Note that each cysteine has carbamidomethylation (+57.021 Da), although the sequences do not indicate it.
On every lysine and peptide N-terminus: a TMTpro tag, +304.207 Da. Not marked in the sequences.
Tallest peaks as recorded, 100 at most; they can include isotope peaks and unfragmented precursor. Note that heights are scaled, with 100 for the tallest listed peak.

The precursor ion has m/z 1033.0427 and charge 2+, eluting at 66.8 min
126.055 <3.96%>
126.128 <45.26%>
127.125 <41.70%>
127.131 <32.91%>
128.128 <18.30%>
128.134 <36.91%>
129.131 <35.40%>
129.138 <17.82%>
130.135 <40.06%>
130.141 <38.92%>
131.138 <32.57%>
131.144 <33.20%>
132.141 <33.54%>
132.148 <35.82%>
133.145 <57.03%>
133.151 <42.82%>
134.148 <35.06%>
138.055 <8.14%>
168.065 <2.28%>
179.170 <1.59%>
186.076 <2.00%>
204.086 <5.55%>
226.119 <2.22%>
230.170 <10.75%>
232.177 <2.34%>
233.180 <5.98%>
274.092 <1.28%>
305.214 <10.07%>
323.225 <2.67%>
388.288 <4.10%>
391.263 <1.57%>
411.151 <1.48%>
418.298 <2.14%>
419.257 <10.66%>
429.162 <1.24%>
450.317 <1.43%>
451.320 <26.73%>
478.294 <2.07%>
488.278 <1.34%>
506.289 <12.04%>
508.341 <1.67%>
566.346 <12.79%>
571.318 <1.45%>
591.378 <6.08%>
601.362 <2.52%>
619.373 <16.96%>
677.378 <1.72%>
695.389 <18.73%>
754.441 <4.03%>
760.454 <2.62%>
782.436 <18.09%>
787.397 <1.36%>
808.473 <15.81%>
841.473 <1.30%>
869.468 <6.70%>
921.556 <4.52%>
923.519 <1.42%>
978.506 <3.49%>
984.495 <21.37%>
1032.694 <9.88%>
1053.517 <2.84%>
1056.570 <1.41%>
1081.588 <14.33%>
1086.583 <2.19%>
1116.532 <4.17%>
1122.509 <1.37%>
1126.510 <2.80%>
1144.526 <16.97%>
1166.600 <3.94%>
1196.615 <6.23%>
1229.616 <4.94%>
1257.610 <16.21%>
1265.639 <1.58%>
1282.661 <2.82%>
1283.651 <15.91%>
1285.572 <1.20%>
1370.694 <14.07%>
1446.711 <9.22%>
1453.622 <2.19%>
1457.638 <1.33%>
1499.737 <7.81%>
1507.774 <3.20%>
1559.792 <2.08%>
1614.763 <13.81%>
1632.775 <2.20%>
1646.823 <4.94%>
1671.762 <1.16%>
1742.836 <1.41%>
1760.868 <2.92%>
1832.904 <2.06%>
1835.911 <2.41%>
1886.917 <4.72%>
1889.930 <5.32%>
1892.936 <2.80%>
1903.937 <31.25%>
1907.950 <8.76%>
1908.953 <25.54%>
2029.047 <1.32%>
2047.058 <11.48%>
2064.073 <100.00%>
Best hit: NSLYSDCIIEDK
Estimated probability: 0.99
Molecular formula: C77[13C]14H147N17[15N]4O30S; Calculated monoisotopic mass: 2064.0695 Da; Precursor mass error: +0.7 ppm; Explained intensity: 75%; Bond coverage: 11 of 11; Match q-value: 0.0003; Protein match: Isoform 4 of SH3 and multiple ankyrin repeat domains protein 2 (Shank2, Q9QX74-4); Species: Rattus norvegicus; Residues whose order the peaks leave open: none
Peak assignments:
451.320  y(1)
566.346  y(2)
695.389  y(3)
808.473  y(4)
921.556  y(5)
1081.588  y(6)
1196.615  y(7)
1283.651  y(8)
1446.711  y(9)
1559.792  y(10)
1646.823  y(11)
419.257  b(1)
506.289  b(2)
619.373  b(3)
782.436  b(4)
869.468  b(5)
984.495  b(6)
1144.526  b(7)
1257.610  b(8)
1370.694  b(9)
1499.737  b(10)
1614.763  b(11)
677.378  y(3)-18
1265.639  y(8)-18
488.278  b(2)-18
601.362  b(3)-18
1126.510  b(7)-18
391.263  a(1)
478.294  a(2)
591.378  a(3)
754.441  a(4)
841.473  a(5)
1116.532  a(7)
1229.616  a(8)
305.214  tag ion
126.128  reporter
127.125  reporter
127.131  reporter
128.128  reporter
128.134  reporter
129.131  reporter
129.138  reporter
130.135  reporter
130.141  reporter
131.138  reporter
131.144  reporter
132.141  reporter
132.148  reporter
133.145  reporter
133.151  reporter
134.148  reporter

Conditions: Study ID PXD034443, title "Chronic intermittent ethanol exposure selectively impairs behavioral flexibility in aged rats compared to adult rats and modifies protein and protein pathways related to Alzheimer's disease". The sample was obtained from Rattus norvegicus. Experimental condition: material: hippocampus; time: young adult (8 weeks old at start); tmt mix: ethanol gavage and water gavage rats; fraction: 20. Protein cleavage by trypsin. Measurements were performed with Q Exactive HF as the instrument.